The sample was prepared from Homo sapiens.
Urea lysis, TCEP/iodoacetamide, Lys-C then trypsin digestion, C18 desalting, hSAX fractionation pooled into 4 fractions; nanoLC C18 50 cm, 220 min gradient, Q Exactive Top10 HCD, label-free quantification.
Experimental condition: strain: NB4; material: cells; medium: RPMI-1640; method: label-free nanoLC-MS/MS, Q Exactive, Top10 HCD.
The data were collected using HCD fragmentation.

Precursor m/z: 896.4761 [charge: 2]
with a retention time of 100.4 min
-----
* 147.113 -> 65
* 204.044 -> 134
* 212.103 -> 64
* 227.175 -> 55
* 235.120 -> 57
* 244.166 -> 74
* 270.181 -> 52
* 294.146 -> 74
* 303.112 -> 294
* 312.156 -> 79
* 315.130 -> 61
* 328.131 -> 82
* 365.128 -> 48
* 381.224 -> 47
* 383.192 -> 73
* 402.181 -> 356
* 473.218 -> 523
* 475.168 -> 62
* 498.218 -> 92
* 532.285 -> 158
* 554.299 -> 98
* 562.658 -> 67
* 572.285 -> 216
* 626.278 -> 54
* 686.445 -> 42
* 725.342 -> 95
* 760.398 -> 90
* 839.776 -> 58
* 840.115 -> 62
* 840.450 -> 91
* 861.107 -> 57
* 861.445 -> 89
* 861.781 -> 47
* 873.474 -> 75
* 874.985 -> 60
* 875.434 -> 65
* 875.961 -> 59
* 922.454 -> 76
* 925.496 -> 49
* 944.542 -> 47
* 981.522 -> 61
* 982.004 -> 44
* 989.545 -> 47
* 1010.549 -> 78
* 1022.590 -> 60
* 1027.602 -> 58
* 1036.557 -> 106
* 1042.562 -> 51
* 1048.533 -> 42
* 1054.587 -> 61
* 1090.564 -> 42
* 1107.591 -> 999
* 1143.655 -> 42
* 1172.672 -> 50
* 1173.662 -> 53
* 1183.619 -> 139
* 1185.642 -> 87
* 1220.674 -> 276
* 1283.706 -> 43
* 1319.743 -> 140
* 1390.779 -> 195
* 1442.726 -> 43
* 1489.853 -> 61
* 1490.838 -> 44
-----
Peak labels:
204.04	b1
227.18	int(IL)
235.12	int(PH)
270.18	int(VVA)
303.11	b2
402.18	b3
473.22	b4
532.29	y6
554.30	y11++
572.29	b5
760.40	y8
873.47	y9
1090.56	y11-NH3
1107.59	y11
1220.67	y12
1319.74	y13
1390.78	y14
1489.85	y15
Peptide call: (carb)-C(cam)VVAVLPHILDTGAAGR, fairly high, 90%
Modified residues: carbamylation on the N-terminus and carbamidomethylation on C1
Elemental formula: C77H130N24O23S
Monoisotopic mass: 1790.9461 Da
Precursor error: -4.7 ppm
Matched intensity: 56%
Cleavages seen: 9 of 16
From protein: Protein disulfide-isomerase A6 (PDIA6, Q15084)
Taxon: Homo sapiens
Precursor neutral mass: 1790.938 Da
Order taken from the database: P7-H8, L10-D11, T12-R17